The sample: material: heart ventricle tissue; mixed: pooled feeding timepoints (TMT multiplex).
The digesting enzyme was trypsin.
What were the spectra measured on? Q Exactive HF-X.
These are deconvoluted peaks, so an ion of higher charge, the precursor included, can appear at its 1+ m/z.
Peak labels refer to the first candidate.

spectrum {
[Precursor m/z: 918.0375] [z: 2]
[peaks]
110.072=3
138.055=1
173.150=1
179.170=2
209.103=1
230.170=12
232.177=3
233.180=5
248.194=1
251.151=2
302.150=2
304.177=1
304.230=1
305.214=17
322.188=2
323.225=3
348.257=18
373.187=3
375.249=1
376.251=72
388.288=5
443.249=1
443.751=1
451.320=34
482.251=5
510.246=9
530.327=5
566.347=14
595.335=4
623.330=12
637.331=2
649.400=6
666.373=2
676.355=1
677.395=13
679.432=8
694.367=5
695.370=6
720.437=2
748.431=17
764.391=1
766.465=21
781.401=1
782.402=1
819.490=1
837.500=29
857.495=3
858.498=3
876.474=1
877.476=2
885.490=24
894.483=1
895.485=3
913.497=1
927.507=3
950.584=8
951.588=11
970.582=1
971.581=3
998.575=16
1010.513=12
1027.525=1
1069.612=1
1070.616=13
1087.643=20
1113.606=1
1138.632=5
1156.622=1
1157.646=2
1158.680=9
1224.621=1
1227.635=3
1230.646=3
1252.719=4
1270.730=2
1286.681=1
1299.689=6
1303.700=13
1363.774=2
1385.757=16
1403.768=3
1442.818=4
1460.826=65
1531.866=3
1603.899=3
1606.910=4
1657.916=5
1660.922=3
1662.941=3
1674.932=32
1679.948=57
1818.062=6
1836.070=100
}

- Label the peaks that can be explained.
  110.07 imm. H; 209.10 int(AH); 251.15 int(HL); 302.15 int(PGF); 305.21 cleaved tag; 322.19 int(AHL); 348.26 a1; 373.19 int(PGFA); 376.25 b1; 443.25 b6^2+; 451.32 y1; 510.25 int(PGFAH); 530.33 b3; 566.35 y2; 623.33 int(PGFAHL); 649.40 a4; 677.40 b4; 679.43 y3; 720.44 a5; 748.43 b5; 766.47 y4; 819.49 y5-H2O; 837.50 y5; 857.50 a6; 885.49 b6; 950.58 y6; 970.58 a7; 998.58 b7; 1069.61 b8; 1070.62 y7-NH3; 1087.64 y7; 1138.63 b9-H2O; 1158.68 y8

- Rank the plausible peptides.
  (tmtpro)-APGFAHLASLDK(tmtpro) - 99%

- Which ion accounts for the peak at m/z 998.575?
  The peak at m/z 998.575 is the ion b7, which here means the first 7 residues (APGFAHL), charge 1+.